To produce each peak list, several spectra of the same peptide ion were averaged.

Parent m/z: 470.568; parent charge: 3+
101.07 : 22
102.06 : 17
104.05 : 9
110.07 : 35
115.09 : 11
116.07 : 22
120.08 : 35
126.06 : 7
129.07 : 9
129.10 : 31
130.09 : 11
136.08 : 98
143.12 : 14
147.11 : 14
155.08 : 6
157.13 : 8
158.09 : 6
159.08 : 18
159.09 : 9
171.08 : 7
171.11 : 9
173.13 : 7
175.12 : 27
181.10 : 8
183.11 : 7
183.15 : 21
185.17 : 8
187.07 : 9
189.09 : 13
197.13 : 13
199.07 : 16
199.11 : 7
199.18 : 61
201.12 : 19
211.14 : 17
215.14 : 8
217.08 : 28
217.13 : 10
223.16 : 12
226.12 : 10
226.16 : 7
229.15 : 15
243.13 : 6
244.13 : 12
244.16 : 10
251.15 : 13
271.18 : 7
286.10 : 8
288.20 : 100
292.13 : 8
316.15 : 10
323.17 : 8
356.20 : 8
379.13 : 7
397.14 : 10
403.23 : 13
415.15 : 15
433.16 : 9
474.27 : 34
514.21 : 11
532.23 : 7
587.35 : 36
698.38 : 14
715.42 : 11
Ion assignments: 175.12 y1 +R, 288.20 y2 +L, 403.23 y3 +D, 474.27 y4 +A, 587.35 y5 +I, 217.08 b2 +ES, 433.16 b4 +SE, 532.23 b5 +V, 158.09 y1-NH3, 271.18 y2-NH3, 698.38 y6-NH3, 199.07 b2-H2O, 286.10 b3-H2O, 415.15 b4-H2O, 514.21 b5-H2O, 102.06 a1, 189.09 a2, 159.08 internal AD-CO, 187.07 internal AD, 292.13 internal YQ, 316.15 internal SEV, 101.07 imm Q, 136.08 imm Y
Potential peptides:
1. ESSEVYQIADLR [very strong]
Bonds covered: 8 of 11 | Order not fixed by the main ion series: E1-S2, S3-E4, Y6-Q7

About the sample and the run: The analysed material came from Escherichia coli. The experiment used HCD for fragmentation.